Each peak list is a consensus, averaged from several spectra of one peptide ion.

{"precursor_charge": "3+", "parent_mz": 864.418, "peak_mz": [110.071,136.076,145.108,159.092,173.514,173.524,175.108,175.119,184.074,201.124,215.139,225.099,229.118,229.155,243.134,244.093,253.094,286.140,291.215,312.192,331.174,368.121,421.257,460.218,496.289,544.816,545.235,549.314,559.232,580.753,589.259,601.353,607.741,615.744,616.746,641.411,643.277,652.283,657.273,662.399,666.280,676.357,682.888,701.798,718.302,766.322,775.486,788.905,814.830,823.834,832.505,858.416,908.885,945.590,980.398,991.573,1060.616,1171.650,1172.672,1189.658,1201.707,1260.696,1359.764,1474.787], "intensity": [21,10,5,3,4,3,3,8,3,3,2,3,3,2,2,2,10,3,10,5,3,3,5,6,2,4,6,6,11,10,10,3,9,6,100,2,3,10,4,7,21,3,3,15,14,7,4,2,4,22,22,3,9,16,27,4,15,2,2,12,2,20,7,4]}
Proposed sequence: (+144.10)-GEEEEFDHDVAEDLGLLQFVR, probability 99%
Theoretical neutral mass: 2590.2309 Da
Matched intensity: 80%
Cleavages seen: 17 of 20
Assignments: b_9^2 616.746; b_7 980.398; b_13^2 823.834; y_7 832.505; H immonium 110.071; b_10^2 666.280; y_11 1260.696; y_8 945.590; b_11^2 701.798; y_9 1060.616; b_5 718.302; y_10 1189.658; b_8^2 559.232; b_4 589.259; internal DH 253.094; b_15^2 908.885; b_9-H2O^2 607.741; y_1 175.119; b_12^2 766.322; y_12 1359.764; y_5 662.399; b_3 460.218; y_4 549.314; tag ion 145.108; y_3 421.257; y_6 775.486; y_13 1474.787; b_13-H2O^2 814.830; b_10-H2O^2 657.273; precursor-H2O^3 858.416; internal DHD 368.121; b_2 331.174; internal DL 229.118; internal DL-CO 201.124; internal DVA 286.140; internal DH-CO 225.099; y_10-H2O 13C 1172.672; y_10-H2O 1171.650

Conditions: Sample species: Plasmodium falciparum. Frag. method: HCD.